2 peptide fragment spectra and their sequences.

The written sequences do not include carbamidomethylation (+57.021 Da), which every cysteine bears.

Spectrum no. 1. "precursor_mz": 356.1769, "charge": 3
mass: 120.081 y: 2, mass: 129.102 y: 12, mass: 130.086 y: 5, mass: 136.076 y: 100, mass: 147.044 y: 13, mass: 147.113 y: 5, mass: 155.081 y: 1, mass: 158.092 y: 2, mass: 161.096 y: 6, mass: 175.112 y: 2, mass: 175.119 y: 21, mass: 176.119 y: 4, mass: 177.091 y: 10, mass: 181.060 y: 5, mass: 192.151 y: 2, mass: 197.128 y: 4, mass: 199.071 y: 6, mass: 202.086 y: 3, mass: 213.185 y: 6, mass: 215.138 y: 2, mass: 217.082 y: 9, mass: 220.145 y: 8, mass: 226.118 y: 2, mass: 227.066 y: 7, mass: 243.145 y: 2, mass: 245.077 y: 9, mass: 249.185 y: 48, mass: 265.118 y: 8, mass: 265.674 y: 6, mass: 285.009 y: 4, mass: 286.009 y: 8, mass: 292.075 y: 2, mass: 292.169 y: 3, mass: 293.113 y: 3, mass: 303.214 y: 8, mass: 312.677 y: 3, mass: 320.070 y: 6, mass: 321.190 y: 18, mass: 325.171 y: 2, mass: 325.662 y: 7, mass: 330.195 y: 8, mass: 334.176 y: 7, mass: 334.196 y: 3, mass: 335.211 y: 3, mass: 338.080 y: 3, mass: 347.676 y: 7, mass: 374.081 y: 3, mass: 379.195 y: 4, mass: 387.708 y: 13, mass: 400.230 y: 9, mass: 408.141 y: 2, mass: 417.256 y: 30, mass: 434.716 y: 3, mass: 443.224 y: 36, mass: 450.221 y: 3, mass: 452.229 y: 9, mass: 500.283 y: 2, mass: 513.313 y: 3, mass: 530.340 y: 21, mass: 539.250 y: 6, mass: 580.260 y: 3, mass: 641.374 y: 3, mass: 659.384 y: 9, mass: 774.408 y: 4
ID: YEDEINKR, firm
Precursor mass error: -0.2 ppm
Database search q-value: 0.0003
Order not fixed by the main ion series: none
Peak annotations:
* 136.08 = Y immonium
* 158.09 = y(1)-NH3
* 175.12 = y(1)
* 217.08 = int(ED-CO)
* 227.07 = int(ED-H2O)
* 243.15 = int(NK)
* 245.08 = int(ED)
* 265.12 = a(2)
* 265.67 = y(4)++
* 293.11 = b(2)
* 303.21 = y(2)
* 321.19 = y(5)-H2O++
* 330.20 = y(5)++
* 379.20 = y(6)-NH3++
* 387.71 = y(6)++
* 400.23 = y(3)-NH3
* 408.14 = b(3)
* 417.26 = y(3)
* 443.22 = y(7)-H2O++
* 452.23 = y(7)++
* 513.31 = y(4)-NH3
* 530.34 = y(4)
* 641.37 = y(5)-H2O
* 659.38 = y(5)
* 774.41 = y(6)

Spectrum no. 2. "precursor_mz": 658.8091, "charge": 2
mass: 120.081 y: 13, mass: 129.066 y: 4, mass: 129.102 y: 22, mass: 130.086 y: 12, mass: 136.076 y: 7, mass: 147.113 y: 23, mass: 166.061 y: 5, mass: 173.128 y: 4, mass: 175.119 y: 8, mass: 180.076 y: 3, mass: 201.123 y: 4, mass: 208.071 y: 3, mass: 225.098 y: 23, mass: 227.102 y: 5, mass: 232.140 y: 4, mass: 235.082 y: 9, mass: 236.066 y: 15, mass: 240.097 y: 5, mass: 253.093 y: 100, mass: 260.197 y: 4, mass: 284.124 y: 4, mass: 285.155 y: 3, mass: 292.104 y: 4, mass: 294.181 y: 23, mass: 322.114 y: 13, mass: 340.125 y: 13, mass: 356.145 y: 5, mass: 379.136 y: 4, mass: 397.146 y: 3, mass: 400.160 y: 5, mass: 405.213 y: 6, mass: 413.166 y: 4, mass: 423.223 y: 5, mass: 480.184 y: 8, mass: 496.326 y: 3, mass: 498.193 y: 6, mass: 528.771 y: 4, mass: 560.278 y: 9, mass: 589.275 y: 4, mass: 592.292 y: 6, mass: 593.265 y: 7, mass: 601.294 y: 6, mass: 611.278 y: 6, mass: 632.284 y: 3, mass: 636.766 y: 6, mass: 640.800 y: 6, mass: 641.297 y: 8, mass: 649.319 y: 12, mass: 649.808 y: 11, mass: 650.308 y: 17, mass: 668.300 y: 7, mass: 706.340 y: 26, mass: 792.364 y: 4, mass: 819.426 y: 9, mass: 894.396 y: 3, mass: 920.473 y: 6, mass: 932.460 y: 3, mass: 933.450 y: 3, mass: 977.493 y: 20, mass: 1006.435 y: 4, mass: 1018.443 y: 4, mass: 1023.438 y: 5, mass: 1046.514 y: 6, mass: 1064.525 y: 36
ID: DHSGTLGPEEFK, firm
Precursor mass error: -0.6 ppm
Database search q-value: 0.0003
Order not fixed by the main ion series: P8-E9
Peak annotations:
* 120.08 = F immonium
* 129.10 = y(1)-H2O
* 130.09 = y(1)-NH3
* 147.11 = y(1)
* 225.10 = a(2)
* 227.10 = int(PE)
* 235.08 = b(2)-H2O
* 253.09 = b(2)
* 284.12 = int(GPE)
* 294.18 = y(2)
* 322.11 = b(3)-H2O
* 340.13 = b(3)
* 356.15 = int(PEE)
* 379.14 = b(4)-H2O
* 397.15 = b(4)
* 405.21 = y(3)-H2O
* 413.17 = int(GPEE)
* 423.22 = y(3)
* 480.18 = b(5)-H2O
* 498.19 = b(5)
* 592.29 = y(11)-H2O++
* 593.27 = b(6)-H2O
* 601.29 = y(11)++
* 611.28 = b(6)
* 649.32 = y(5)
* 649.81 = precursor-H2O++
* 650.31 = precursor-H2O++ 13C
* 668.30 = b(7)
* 706.34 = y(6)
* 819.43 = y(7)
* 894.40 = b(9)
* 920.47 = y(8)
* 977.49 = y(9)
* 1023.44 = b(10)
* 1046.51 = y(10)-H2O
* 1064.53 = y(10)

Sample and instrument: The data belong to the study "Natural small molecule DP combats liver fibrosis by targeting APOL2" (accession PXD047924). Organism(s): Homo sapiens. Experimental condition: strain: LX-2; material: hepatic stellate cells (live-cell labeling); comparison: 20 µM DP-PT probe versus 20 µM DP-PT probe plus 100 µM DP. Cleaved with trypsin. The instrument was Q Exactive, and the fragmentation method was HCD.